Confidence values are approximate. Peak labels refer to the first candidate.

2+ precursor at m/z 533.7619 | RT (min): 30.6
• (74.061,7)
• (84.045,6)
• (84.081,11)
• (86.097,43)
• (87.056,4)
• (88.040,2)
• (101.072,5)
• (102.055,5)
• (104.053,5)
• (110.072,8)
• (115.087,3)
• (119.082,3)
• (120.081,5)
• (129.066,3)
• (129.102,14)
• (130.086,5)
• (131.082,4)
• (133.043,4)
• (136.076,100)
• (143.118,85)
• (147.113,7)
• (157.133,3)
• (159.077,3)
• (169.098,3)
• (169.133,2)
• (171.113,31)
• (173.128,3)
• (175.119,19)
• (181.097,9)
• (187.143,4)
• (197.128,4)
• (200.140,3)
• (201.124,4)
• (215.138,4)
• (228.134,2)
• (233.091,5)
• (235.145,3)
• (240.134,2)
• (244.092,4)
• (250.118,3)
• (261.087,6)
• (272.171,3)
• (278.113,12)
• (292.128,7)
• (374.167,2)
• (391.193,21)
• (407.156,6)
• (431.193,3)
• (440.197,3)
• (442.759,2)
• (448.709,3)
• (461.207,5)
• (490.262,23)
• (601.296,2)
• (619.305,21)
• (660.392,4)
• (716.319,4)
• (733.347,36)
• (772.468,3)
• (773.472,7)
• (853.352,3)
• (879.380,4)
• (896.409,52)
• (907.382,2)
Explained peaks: imm Y = 136.076; a2 = 143.118; y7 = 896.409; y6 = 733.347; b2 = 171.113; y4 = 490.262; y3 = 391.193; y5 = 619.305; y1 = 175.119; int YN = 278.113; int YNE = 407.156; imm E-18 = 84.045; imm E = 102.055; y7-17 = 879.380; imm N = 87.056; int NE = 244.092; y6-17 = 716.319; int YN-28 = 250.118; b4-17 = 431.193; y7-17(2+) = 440.197; y7(2+) = 448.709; y3-17 = 374.167; y5-18 = 601.296
Assignment: AVYNEVSER [99%]
Elemental formula: C45H71N13O17
Theoretical neutral mass: 1065.5091 Da
Precursor error: +0.1 ppm
Share of listed intensity explained: 66%
Source protein: 40S ribosomal protein S7 (GL50803_0014329, A8BT38)
Neutral mass: 1065.509 Da
Order not fixed by the main ion series: A1-V2, S7-E8

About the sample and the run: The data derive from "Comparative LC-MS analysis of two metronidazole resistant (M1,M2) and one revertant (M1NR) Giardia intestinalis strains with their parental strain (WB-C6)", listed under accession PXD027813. The sample under study is from Giardia lamblia ATCC 50803. The sample: material: trophozoite cells; medium: TYI-S-33; strain: WB-C6; genotype: parental, metronidazole sensitive. For digestion, trypsin was used. Note that the data were acquired on Q Exactive Plus with HCD fragmentation.